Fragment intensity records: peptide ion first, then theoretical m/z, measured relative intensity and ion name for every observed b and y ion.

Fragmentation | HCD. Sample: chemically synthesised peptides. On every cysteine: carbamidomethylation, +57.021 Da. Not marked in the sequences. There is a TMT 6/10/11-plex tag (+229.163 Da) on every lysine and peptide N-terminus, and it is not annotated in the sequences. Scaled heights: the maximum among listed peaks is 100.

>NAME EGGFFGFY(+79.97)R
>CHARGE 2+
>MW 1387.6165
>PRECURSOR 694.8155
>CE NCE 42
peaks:
175.119 (100%) [y1] 359.213 (34%) [b1] 416.234 (12%) [b2] 418.149 (18%) [y2]
473.256 (36%) [b3] 565.217 (7%) [y3] 620.324 (66%) [b4] 622.238 (27%) [y4]
767.393 (25%) [b5] 769.307 (13%) [y5] 824.414 (58%) [b6] 916.375 (8%) [y6]
971.482 (14%) [b7] 973.397 (6%) [y7] 1030.418 (21%) [y8] 1214.512 (7%) [b8]
$$$$

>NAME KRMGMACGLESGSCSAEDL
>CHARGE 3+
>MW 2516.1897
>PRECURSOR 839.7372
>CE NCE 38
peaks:
132.102 (26%) [y1] 247.129 (26%) [y2] 294.218 (3%) [b1^2] 567.338 (8%) [b6^2]
587.428 (12%) [b1] 647.353 (10%) [b7^2] 675.864 (46%) [b8^2] 732.406 (53%) [b9^2]
796.927 (100%) [b10^2] 840.443 (54%) [b11^2] 868.954 (60%) [b12^2] 912.470 (30%) [b13^2]
992.485 (9%) [b14^2] 1036.001 (13%) [b15^2] 1071.520 (6%) [b16^2] 1193.555 (7%) [b18^2]
$$$$

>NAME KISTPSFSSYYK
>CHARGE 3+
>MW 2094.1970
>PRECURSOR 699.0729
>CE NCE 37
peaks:
294.218 (27%) [b1^2] 350.760 (22%) [b2^2] 376.276 (99%) [y1] 394.276 (76%) [b3^2]
444.800 (77%) [b4^2] 493.326 (2%) [b5^2] 536.842 (85%) [b6^2] 539.339 (100%) [y2]
587.428 (36%) [b1] 604.313 (5%) [y8^2] 610.376 (36%) [b7^2] 653.892 (40%) [b8^2]
697.408 (24%) [b9^2] 700.512 (19%) [b2] 702.402 (53%) [y3] 778.940 (9%) [b10^2]
787.544 (25%) [b3] 789.434 (62%) [y4] 876.466 (72%) [y5] 888.592 (33%) [b4]
1023.535 (27%) [y6] 1072.677 (13%) [b6] 1110.567 (23%) [y7] 1207.620 (49%) [y8]
1219.745 (6%) [b7] 1306.777 (5%) [b8] 1308.667 (5%) [y9] 1393.809 (4%) [b9]
1508.783 (5%) [y11]
$$$$

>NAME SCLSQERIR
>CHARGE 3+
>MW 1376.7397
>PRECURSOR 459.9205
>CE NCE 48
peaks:
175.119 (74%) [y1] 222.656 (11%) [y3^2] 288.203 (32%) [y2] 317.202 (51%) [b1]
394.722 (4%) [y6^2] 444.304 (4%) [y3] 451.264 (6%) [y7^2] 477.233 (100%) [b2]
531.280 (3%) [y8^2] 545.779 (2%) [b7^2] 590.317 (13%) [b3] 677.349 (5%) [b4]
788.437 (4%) [y6]
$$$$

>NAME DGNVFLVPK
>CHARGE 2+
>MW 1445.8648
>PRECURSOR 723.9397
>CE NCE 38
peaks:
345.197 (11%) [b1] 376.276 (10%) [y1] 402.219 (4%) [b2] 473.328 (100%) [y2]
516.262 (19%) [b3] 572.397 (12%) [y3] 615.330 (19%) [b4] 685.481 (4%) [y4]
762.398 (26%) [b5] 832.549 (5%) [y5] 875.482 (28%) [b6] 974.551 (19%) [b7]
$$$$

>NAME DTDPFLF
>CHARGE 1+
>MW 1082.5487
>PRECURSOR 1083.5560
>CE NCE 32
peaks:
279.170 (1%) [y2] 345.197 (9%) [b1] 446.245 (6%) [b2] 523.292 (1%) [y4]
561.272 (100%) [b3] 658.325 (5%) [b4] 805.393 (22%) [b5] 918.477 (13%) [b6]
$$$$